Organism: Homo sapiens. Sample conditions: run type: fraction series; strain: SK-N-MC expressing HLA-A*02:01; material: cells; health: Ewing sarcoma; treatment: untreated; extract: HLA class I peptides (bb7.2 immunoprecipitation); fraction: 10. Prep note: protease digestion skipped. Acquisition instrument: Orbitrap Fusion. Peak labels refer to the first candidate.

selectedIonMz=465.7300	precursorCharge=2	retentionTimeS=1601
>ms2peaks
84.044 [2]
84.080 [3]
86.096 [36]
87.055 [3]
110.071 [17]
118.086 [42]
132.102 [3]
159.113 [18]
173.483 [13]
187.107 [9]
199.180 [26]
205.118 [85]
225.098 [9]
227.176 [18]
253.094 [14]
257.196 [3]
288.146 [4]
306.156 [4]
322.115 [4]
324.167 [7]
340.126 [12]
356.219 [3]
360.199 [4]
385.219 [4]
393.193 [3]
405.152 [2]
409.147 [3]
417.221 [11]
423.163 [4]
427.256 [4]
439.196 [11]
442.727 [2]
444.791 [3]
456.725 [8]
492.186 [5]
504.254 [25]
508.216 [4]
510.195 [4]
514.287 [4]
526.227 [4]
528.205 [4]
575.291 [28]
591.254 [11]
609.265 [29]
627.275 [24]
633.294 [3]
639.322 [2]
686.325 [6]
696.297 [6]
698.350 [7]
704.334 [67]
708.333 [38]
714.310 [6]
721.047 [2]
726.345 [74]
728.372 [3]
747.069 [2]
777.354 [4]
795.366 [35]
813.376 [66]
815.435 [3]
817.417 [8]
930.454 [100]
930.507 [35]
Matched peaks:
y1 +V: 118.086
y2 +S: 205.118
b2 +VS: 187.107
b3 +H: 324.167
b4 +D: 439.196
b5 +S: 526.227
b6 +T: 627.275
b7 +V: 726.345
b8 +S: 813.376
b3-H2O: 306.156
b5-H2O: 508.216
b6-H2O: 609.265
b7-H2O: 708.333
b8-H2O: 795.366
a2: 159.113
a7: 698.350
parent-H2O++: 456.725
parent: 930.454
internal-SH: 225.098
internal-HD: 253.094
internal-SHD-H2O: 322.115
internal-SHD: 340.126
H immonium: 110.071
Proposed sequence: VSHDSTVSV
Probability correct: 99%
Modified residues: none
Chemical formula: C38H63N11O16
Calculated monoisotopic mass: 929.4454 Da
Precursor mass error: +0.0 ppm
Explained intensity: 62%
Bonds covered: 7 of 8
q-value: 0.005
Protein: Actin-related protein 2/3 complex subunit 1A (ARPC1A, Q92747)
Location: 222-230
Apparently also in the isolation window: LLEASGGGRA, charge 2, m/z 465.75; its peaks: b2 227.176, b3 356.219, y4 360.199, y5 417.221, b4 427.256, y6 504.254, b5 514.287, y7 575.291, y8 704.334, y9 817.417